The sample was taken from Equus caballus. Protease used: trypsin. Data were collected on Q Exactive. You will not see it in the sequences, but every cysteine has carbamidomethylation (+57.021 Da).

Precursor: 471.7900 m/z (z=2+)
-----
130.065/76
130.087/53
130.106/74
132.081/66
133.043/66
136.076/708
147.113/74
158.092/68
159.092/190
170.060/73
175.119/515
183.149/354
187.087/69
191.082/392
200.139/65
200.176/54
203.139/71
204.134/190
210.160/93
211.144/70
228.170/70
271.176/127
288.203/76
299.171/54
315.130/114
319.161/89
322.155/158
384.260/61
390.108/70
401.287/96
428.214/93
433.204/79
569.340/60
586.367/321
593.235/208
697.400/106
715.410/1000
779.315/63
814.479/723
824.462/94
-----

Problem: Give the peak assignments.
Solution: 175.12 y1 +R, 288.20 y2 +I, 401.29 y3 +L, 586.37 y5 +NA, 715.41 y6 +E, 814.48 y7 +V, 228.17 b2 +KV, 158.09 y1-NH3, 271.18 y2-NH3, 384.26 y3-NH3, 569.34 y5-NH3, 697.40 y6-H2O, 210.16 b2-H2O, 211.14 b2-NH3, 200.18 a2, 299.17 int(NAL), 315.13 int(ENA), 428.21 int(ENAL)

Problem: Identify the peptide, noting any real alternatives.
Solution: KVENALIR
Confidence: 99%
Could also be: none